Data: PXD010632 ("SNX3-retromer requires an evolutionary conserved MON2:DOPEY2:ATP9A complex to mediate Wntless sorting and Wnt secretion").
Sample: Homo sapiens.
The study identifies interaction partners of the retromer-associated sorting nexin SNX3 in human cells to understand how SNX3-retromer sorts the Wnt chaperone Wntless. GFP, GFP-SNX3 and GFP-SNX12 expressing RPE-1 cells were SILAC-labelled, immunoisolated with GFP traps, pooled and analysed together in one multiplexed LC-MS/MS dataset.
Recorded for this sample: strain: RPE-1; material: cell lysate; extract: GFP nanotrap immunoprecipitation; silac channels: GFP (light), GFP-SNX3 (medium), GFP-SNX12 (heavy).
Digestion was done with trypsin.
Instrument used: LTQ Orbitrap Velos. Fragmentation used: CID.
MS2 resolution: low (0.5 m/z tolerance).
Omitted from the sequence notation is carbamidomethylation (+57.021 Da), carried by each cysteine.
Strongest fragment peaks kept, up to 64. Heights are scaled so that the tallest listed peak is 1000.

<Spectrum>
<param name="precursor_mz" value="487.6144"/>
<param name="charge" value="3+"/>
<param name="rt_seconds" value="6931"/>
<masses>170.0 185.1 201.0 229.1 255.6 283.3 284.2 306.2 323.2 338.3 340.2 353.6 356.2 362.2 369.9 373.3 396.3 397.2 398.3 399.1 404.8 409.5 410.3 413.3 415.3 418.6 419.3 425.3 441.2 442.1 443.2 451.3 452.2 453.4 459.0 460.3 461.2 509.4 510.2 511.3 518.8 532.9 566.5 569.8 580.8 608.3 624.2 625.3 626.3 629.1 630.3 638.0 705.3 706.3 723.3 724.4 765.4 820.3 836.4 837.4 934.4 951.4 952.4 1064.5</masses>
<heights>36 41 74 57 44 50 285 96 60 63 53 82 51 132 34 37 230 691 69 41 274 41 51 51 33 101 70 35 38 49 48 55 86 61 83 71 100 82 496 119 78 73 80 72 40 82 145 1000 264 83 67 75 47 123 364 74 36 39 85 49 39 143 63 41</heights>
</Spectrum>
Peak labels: y1 at 185.1; y2 at 284.2; y3 at 397.2; y4 at 510.2; y4 2+ at 255.6; y5 at 625.3; y6 2+ at 369.9; y10 2+ at 569.8; y11 2+ at 638.0; b2 at 323.2; b5 at 608.3; b6 at 723.3; b6 2+ at 362.2; b7 at 836.4; b8 at 951.4; b9 at 1064.5; b9 2+ at 532.9; b2-NH3 at 306.2; b6-NH3 at 706.3; b8-NH3 at 934.4; b6-NH3 2+ or b6-H2O 2+ at 353.6; y3 M+1 at 398.3; y4 M+1 at 511.3; y5 M+1 at 626.3; b6 M+1 at 724.4; b7 M+1 at 837.4; b8 M+1 at 952.4
Rank 1: WK[Label:13C(6)15N(2)]LGDDIDLIVR[Label:13C(6)15N(4)]
Certainty: confident, 99%
Runners-up: -
Mods: a heavy SILAC label on K2 and a heavy SILAC label on R12
Calculated monoisotopic mass: 1459.8154 Da
Precursor mass error: +4.1 ppm
Bonds covered: 9 of 11
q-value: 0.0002
Organism: Homo sapiens
Neutral mass: 1459.821 Da
Order not shown by the fragments: L3-D5